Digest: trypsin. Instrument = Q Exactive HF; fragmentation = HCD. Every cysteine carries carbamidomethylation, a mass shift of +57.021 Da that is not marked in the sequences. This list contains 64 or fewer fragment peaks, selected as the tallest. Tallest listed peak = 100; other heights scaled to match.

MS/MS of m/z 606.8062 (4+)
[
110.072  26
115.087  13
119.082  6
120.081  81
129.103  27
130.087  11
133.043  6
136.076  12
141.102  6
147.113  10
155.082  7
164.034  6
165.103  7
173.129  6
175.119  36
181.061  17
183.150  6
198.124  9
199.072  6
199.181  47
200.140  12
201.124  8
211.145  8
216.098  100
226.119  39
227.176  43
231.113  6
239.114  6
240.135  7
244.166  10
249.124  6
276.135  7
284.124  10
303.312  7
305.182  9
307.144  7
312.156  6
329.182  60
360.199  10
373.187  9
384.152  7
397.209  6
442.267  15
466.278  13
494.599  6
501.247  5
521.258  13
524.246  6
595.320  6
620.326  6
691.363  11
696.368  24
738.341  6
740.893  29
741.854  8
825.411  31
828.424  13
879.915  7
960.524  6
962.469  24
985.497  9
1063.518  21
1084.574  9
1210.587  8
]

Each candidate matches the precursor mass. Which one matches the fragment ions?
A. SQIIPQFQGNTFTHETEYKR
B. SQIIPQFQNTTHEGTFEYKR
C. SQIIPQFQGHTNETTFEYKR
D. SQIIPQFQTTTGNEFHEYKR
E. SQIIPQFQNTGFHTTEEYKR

It is A, SQIIPQFQGNTFTHETEYKR.

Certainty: firm
Matched peaks:
H immonium	110.072
F immonium	120.081
Y immonium	136.076
y1	175.119
int(IP-CO)	183.150
int(PQ-CO)	198.124
b2-NH3	199.072
int(II-CO)	199.181
int(IP)	211.145
b2	216.098
int(PQ)	226.119
int(II)	227.176
int(TF-H2O)	231.113
int(TH)	239.114
int(TF)	249.124
int(QF)	276.135
b3-NH3	312.156
b3	329.182
int(PQF)	373.187
b4	442.267
y3	466.278
int(PQFQ)	501.247
y4	595.320
y5	696.368
y12^2+	741.854
y6	825.411
y7	962.469
y8	1063.518
y9	1210.587